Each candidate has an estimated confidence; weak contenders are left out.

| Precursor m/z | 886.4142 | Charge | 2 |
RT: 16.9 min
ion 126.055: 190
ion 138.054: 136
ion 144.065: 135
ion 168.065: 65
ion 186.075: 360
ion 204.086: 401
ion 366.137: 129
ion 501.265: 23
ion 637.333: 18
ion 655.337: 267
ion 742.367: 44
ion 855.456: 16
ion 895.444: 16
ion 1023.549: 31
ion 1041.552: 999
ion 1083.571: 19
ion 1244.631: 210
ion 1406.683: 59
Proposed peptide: VSLSPGPEQK and O-linked sugar of composition HexNAc2Hex2 (+730.264 Da), position not fixed by the fragments
Confidence: probable
Observed mass: 1770.814 Da
Fragment ions: {"501.265": "y4", "655.337": "y6", "742.367": "y7", "855.456": "y8", "895.444": "b9", "637.333": "y6-H2O", "138.054": "ox HexNAc fragment", "144.065": "ox HexNAc fragment", "168.065": "ox HexNAc-2H2O", "186.075": "ox HexNAc-H2O", "204.086": "ox HexNAc", "366.137": "ox HexHexNAc", "1041.552": "Y0", "1244.631": "Y1"}

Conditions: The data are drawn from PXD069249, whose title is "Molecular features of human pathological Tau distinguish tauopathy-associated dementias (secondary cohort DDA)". Sample origin: Homo sapiens. The sample: material: brain tissue, Brodmann area 39; extract: sarkosyl-insoluble fraction; clinical group: progressive supranuclear palsy. Digested with trypsin. The spectra come from Q Exactive HF, and fragmentation was by HCD.